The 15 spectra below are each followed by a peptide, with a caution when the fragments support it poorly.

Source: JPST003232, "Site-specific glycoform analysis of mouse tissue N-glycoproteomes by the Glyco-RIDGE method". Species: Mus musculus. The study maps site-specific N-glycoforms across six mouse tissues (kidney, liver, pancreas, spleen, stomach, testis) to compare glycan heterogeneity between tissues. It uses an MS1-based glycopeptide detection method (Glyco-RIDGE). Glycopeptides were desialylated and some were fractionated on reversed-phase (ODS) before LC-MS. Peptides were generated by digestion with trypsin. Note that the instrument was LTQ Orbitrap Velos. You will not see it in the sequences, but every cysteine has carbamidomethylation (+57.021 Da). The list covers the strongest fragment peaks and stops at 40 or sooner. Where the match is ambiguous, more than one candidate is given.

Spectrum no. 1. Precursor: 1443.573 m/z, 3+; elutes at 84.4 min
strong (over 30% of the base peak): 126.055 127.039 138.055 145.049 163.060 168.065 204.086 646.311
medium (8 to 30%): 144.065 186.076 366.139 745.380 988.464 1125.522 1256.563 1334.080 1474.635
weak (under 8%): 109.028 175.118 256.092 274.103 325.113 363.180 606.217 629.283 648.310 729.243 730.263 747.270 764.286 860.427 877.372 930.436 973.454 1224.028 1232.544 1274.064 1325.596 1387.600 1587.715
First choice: ASDMN[+1864.6342]SSALISMMHQDVPWGMR - very likely, 90%
Chemical formula: C172H278N32O88S4
Explained intensity: 69%
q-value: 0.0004
Matched peaks: 138.055: HexNAc fragment, 144.065: HexNAc fragment, 168.065: HexNAc-2H2O, 175.118: y1, 186.076: HexNAc-H2O, 204.086: HexNAc, 256.092: b3-H2O, 274.103: b3, 363.180: y3, 366.139: HexHexNAc, 606.217: b6, 629.283: y5-NH3, 646.311: y5, 745.380: y6, 764.286: b8, 877.372: b9, 973.454: y17++, 988.464: y8, 1125.522: y9, 1232.544: Y0++, 1256.563: y10, 1334.080: Y1++, 1387.600: y11, 1474.635: y12, 1587.715: y13

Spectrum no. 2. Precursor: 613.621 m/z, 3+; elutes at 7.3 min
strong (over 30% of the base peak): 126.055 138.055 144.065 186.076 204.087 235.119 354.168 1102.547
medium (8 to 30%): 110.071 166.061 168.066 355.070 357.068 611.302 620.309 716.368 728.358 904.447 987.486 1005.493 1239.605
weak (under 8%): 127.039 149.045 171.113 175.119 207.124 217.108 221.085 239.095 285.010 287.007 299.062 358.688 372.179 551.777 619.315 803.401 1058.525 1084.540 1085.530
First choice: unassigned

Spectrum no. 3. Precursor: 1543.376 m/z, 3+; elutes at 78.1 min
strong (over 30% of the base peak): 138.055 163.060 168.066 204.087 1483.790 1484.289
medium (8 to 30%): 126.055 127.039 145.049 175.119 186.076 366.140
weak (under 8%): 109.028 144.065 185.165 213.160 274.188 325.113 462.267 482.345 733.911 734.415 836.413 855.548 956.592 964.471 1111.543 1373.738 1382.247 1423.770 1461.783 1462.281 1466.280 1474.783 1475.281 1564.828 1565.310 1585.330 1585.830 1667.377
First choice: VILRPYLTPNNQGLYIFQGN[+1864.6342]STVR - very likely, 90%
Chemical formula: C196H315N37O90
Explained intensity: 73%
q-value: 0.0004
Matched peaks: 138.055: HexNAc fragment, 144.065: HexNAc fragment, 168.066: HexNAc-2H2O, 175.119: y1, 185.165: a2, 186.076: HexNAc-H2O, 204.087: HexNAc, 213.160: b2, 274.188: y2, 366.140: HexHexNAc, 462.267: y4, 482.345: b4, 733.911: b13++, 734.415: b13++ isotope, 855.548: b7, 956.592: b8, 1382.247: Y0++, 1483.790: Y1++, 1484.289: Y1++ isotope, 1585.330: Y2++, 1585.830: Y2++ isotope

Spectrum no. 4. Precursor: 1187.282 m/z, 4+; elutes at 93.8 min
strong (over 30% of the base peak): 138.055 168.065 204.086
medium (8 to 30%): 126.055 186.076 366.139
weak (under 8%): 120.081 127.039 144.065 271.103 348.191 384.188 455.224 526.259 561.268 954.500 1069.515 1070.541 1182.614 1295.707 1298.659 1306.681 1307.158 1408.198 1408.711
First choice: AFENVTDLQWLILDHNLLENSK plus an N-glycan near 2134 Da; its composition is open - very likely, 90%
Matched peaks: 120.081: imm. F, 138.055: HexNAc fragment, 144.065: HexNAc fragment, 168.065: HexNAc-2H2O, 186.076: HexNAc-H2O, 204.086: HexNAc, 348.191: y3, 366.139: HexHexNAc, 526.259: y9-H2O++, 561.268: b5, 954.500: y8, 1069.515: y9, 1182.614: y10, 1295.707: y11, 1306.681: Y0++, 1408.198: Y1++

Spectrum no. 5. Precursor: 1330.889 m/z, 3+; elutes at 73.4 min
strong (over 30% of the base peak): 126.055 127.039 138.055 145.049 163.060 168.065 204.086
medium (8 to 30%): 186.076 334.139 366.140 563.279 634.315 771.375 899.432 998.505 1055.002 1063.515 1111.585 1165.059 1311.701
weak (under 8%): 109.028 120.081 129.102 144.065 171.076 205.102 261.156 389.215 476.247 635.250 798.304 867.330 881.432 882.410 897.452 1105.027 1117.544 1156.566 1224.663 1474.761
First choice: FGEFGN[+1864.6342]YSLLVQHASSGANK - very likely, 90%
Chemical formula: C165H256N28O85
Explained intensity: 64%
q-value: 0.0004
Matched peaks: 120.081: imm. F, 129.102: y1-H2O, 138.055: HexNAc fragment, 144.065: HexNAc fragment, 168.065: HexNAc-2H2O, 186.076: HexNAc-H2O, 204.086: HexNAc, 261.156: y2, 334.139: b3, 366.140: HexHexNAc, 389.215: y4, 476.247: y5, 563.279: y6, 634.315: y7, 635.250: b6-NH3, 771.375: y8, 798.304: b7-NH3, 882.410: y9-NH3, 899.432: y9, 998.505: y10, 1063.515: Y0++, 1111.585: y11, 1165.059: Y1++, 1224.663: y12, 1311.701: y13, 1474.761: y14

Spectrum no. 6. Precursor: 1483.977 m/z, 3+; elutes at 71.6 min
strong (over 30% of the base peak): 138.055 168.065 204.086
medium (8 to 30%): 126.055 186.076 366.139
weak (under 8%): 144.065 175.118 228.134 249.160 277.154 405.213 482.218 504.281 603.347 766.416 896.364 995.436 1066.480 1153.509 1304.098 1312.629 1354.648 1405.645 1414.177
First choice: YIQVVYLHNNN[+1825.6610]ISAVGQNDFCR - very likely, 90%
Chemical formula: C185H289N39O85S
Explained intensity: 92%
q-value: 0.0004
Matched peaks: 138.055: HexNAc fragment, 144.065: HexNAc fragment, 168.065: HexNAc-2H2O, 175.118: y1, 186.076: HexNAc-H2O, 204.086: HexNAc, 228.134: int QV, 249.160: a2, 277.154: b2, 366.139: HexHexNAc, 405.213: b3, 482.218: y3, 504.281: b4, 603.347: b5, 766.416: b6, 896.364: y7, 995.436: y8, 1066.480: y9, 1153.509: y10, 1312.629: Y0++, 1414.177: Y1++

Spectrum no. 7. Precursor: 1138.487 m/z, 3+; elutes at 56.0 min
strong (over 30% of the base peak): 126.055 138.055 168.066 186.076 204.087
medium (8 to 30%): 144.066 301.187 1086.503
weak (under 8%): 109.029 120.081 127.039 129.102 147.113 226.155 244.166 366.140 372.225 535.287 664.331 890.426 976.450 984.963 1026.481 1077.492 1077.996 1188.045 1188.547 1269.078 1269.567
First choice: FFQNGNRTNPEEYAGPK plus an N-glycan near 1445 Da; its composition is open - very likely, 90%
Matched peaks: 120.081: imm. F, 129.102: y1-H2O, 138.055: HexNAc fragment, 144.066: HexNAc fragment, 147.113: y1, 168.066: HexNAc-2H2O, 186.076: HexNAc-H2O, 204.087: HexNAc, 226.155: y2-H2O, 244.166: y2, 301.187: y3, 366.140: HexHexNAc, 372.225: y4, 535.287: y5, 664.331: y6, 890.426: y8, 984.963: Y0++, 1086.503: Y1++, 1188.045: Y2++, 1188.547: Y2++ isotope, 1269.078: Y3++

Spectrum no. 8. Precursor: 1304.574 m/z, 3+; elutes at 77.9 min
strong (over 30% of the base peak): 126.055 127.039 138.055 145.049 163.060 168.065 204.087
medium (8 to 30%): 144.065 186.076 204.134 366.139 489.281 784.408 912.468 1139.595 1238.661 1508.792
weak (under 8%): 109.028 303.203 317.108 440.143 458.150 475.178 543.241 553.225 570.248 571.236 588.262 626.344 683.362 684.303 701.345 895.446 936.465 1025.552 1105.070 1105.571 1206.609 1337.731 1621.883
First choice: SN[+1702.5813]DTGLLGNVVNIQTGHWVGK - very likely, 90%
Chemical formula: C160H259N31O81
Explained intensity: 69%
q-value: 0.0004
Matched peaks: 138.055: HexNAc fragment, 144.065: HexNAc fragment, 168.065: HexNAc-2H2O, 186.076: HexNAc-H2O, 204.087: HexNAc, 204.134: y2, 303.203: y3, 317.108: b3, 366.139: HexHexNAc, 458.150: b5-NH3, 475.178: b5, 489.281: y4, 570.248: b6-H2O, 571.236: b6-NH3, 588.262: b6, 626.344: y5, 683.362: y6, 701.345: b7, 784.408: y7, 895.446: y8-NH3, 912.468: y8, 1025.552: y9, 1105.070: Y0++, 1105.571: Y0++ isotope, 1139.595: y10, 1206.609: Y1++, 1238.661: y11, 1337.731: y12, 1508.792: y14, 1621.883: y15

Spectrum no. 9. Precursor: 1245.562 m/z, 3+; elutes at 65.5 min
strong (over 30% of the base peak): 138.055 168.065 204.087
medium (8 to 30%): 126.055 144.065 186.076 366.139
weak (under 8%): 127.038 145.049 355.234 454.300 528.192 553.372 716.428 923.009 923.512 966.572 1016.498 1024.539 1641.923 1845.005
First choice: LLQVVYLHSNNITK with an N-glycan of about 2093 Da, composition not settled - very likely, 90%
Matched peaks: 138.055: HexNAc fragment, 144.065: HexNAc fragment, 168.065: HexNAc-2H2O, 186.076: HexNAc-H2O, 204.087: HexNAc, 355.234: b3, 366.139: HexHexNAc, 454.300: b4, 528.192: Hex2HexNAc, 553.372: b5, 716.428: b6, 923.009: Y1++, 923.512: Y1++ isotope, 966.572: b8, 1024.539: Y2++, 1641.923: Y0, 1845.005: Y1

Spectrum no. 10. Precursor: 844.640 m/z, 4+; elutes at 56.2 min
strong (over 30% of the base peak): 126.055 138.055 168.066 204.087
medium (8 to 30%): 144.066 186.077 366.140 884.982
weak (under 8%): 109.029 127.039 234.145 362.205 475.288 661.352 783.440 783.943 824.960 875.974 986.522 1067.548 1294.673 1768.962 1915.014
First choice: LHRLN[+1809.6661]ASIADLQSK - very likely, 90%
Chemical formula: C137H231N27O70
Explained intensity: 85%
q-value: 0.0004
Matched peaks: 138.055: HexNAc fragment, 144.066: HexNAc fragment, 168.066: HexNAc-2H2O, 186.077: HexNAc-H2O, 204.087: HexNAc, 234.145: y2, 362.205: y3, 366.140: HexHexNAc, 475.288: y4, 661.352: y6, 783.440: Y0++, 783.943: Y0++ isotope, 884.982: Y1++, 986.522: Y2++, 1067.548: Y3++, 1768.962: Y1, 1915.014: Y1+Fuc

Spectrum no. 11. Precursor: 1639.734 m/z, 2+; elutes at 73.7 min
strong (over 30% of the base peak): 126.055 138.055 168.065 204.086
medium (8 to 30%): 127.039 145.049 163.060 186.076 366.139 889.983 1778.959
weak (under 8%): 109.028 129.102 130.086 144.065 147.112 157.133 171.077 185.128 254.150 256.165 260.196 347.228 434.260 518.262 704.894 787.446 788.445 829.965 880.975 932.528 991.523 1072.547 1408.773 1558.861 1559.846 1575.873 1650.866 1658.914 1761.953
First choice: ALADFIRQN[+1702.5813]LSSIK - very likely, 90%
Chemical formula: C134H224N22O71
Explained intensity: 72%
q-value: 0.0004
Matched peaks: 129.102: y1-H2O, 130.086: y1-NH3, 138.055: HexNAc fragment, 144.065: HexNAc fragment, 147.112: y1, 157.133: a2, 168.065: HexNAc-2H2O, 185.128: b2, 186.076: HexNAc-H2O, 204.086: HexNAc, 256.165: b3, 260.196: y2, 347.228: y3, 366.139: HexHexNAc, 434.260: y4, 518.262: b5, 787.446: b7, 788.445: Y0++, 889.983: Y1++, 991.523: Y2++, 1072.547: Y3++, 1575.873: Y0, 1778.959: Y1

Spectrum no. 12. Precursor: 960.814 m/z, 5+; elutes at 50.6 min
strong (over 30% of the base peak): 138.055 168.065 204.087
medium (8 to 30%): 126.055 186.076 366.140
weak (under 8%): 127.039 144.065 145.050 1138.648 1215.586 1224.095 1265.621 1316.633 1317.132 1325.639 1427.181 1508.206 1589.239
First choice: no confident match

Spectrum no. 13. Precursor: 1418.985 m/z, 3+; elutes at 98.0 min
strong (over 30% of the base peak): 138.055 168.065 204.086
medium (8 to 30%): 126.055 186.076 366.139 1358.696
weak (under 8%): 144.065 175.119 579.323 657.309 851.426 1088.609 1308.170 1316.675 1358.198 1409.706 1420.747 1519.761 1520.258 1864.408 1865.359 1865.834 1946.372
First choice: none found

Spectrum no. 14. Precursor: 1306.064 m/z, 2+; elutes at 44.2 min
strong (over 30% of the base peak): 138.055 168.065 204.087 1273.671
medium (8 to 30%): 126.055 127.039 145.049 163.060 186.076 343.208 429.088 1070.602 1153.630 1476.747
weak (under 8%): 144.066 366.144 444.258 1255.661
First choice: ISGVGN[+1540.5285]VTPAR - very likely, 90%
Chemical formula: C103H175N17O60
Explained intensity: 73%
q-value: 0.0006
Matched peaks: 138.055: HexNAc fragment, 144.066: HexNAc fragment, 168.065: HexNAc-2H2O, 186.076: HexNAc-H2O, 204.087: HexNAc, 343.208: y3, 366.144: HexHexNAc, 444.258: y4, 1070.602: Y0, 1273.671: Y1, 1476.747: Y2

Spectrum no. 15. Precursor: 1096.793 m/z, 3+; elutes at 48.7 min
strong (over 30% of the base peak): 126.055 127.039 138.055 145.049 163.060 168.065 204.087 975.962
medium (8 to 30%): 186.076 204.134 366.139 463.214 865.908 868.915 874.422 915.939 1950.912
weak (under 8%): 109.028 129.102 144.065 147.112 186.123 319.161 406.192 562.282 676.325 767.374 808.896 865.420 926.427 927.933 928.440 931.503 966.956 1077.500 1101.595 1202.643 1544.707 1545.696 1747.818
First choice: VDGN[+1540.5285]CTGLRVNVGSDGK - very likely, 90%
Chemical formula: C127H214N26O72S
Explained intensity: 63%
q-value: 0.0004
Matched peaks: 129.102: y1-H2O, 138.055: HexNAc fragment, 144.065: HexNAc fragment, 147.112: y1, 168.065: HexNAc-2H2O, 186.076: HexNAc-H2O, 186.123: y2-H2O, 204.087: HexNAc, 204.134: y2, 319.161: y3, 366.139: HexHexNAc, 406.192: y4, 463.214: y5, 562.282: y6, 676.325: y7, 767.374: y15++, 874.422: Y0++, 931.503: y9, 975.962: Y1++, 1077.500: Y2++, 1101.595: y11, 1202.643: y12, 1544.707: b15, 1950.912: Y1